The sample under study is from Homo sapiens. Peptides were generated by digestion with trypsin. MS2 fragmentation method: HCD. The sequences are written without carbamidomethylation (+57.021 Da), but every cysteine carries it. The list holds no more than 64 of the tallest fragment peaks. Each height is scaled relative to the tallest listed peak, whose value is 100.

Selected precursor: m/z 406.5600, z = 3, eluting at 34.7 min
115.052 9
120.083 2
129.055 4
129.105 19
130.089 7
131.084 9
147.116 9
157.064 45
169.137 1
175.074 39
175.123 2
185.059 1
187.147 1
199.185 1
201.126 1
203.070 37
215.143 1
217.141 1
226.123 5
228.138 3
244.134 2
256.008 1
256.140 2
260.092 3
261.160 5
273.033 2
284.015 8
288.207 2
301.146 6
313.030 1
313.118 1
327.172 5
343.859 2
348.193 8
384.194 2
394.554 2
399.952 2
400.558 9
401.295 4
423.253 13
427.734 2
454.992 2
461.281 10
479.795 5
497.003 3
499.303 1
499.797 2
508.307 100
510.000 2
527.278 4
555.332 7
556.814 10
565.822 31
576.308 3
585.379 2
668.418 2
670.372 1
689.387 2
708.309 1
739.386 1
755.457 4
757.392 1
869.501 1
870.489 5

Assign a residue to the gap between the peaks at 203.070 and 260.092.
The interval measures 57.022 and matches glycine (G), residue mass 57.021.

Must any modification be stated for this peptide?
Yes. Modification list: deamidation on Q9.

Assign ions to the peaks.
* 147.116 = y1 +K
* 689.387 = y5
* 423.253 = y6²⁺ +R
* 479.795 = y7²⁺ +I
* 508.307 = y8²⁺ +G
* 565.822 = y9²⁺ +D
* 203.070 = b2 +SD
* 260.092 = b3 +G
* 130.089 = y1-NH3
* 499.797 = y8-NH3²⁺
* 556.814 = y9-H2O²⁺
* 185.059 = b2-H2O
* 256.140 = b5-H2O²⁺
* 527.278 = b9-H2O²⁺
* 175.074 = a2
* 400.558 = parent-H2O³⁺

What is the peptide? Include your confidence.
SDGIRKVWQ[Deamidated]K (prob. 0.95)

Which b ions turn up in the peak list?
b2 and b3.

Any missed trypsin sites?
Number missed: 2, directly after R5 and K6.

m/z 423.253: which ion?
You are looking at y6²⁺ at m/z 423.253, which corresponds to the last 6 residues (RKVWQK), charge 2+.